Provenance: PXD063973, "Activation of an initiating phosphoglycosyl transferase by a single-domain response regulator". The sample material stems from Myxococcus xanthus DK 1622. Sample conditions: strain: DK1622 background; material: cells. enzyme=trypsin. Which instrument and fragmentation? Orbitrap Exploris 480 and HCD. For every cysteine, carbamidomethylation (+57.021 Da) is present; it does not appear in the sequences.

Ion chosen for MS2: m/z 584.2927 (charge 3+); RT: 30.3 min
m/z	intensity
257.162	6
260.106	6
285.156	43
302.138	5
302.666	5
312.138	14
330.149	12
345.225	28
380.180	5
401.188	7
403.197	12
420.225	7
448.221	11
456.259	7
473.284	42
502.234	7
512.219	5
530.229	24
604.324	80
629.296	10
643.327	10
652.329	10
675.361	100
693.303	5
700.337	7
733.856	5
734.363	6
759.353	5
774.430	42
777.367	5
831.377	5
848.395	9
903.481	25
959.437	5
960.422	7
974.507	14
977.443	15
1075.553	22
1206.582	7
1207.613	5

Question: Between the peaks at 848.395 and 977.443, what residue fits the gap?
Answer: Observed 129.048, residue mass 129.043, matched to glutamate (E).

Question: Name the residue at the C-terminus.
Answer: Arginine, symbol R.

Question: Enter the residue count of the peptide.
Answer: Length: 16 residues.

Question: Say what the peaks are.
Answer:
  345.225 y3 +LGR
  473.284 y4 +Q
  604.324 y5 +M
  302.666 y5^2
  675.361 y6 +A
  774.430 y7 +V
  903.481 y8 +E
  974.507 y9 +A
  1075.553 y10 +T
  1206.582 y11 +M
  652.329 y12^2 +P
  733.856 y13^2 +Y
  285.156 b3 +ANV
  448.221 b4 +Y
  777.367 b7 +PMT
  848.395 b8 +A
  977.443 b9 +E
  456.259 y4-NH3
  643.327 y12-H2O^2
  759.353 b7-H2O
  831.377 b8-NH3
  959.437 b9-H2O
  960.422 b9-NH3
  257.162 a3
  420.225 a4
  260.106 int MQ
  302.138 int TAE
  312.138 int PMT-H2O
  330.149 int PMT
  401.188 int PMTA
  530.229 int PMTAE
  629.296 int PMTAEV
  734.363 y13^2 iso1

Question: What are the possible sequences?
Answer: ANVYPMTAEVAMQLGR 0.99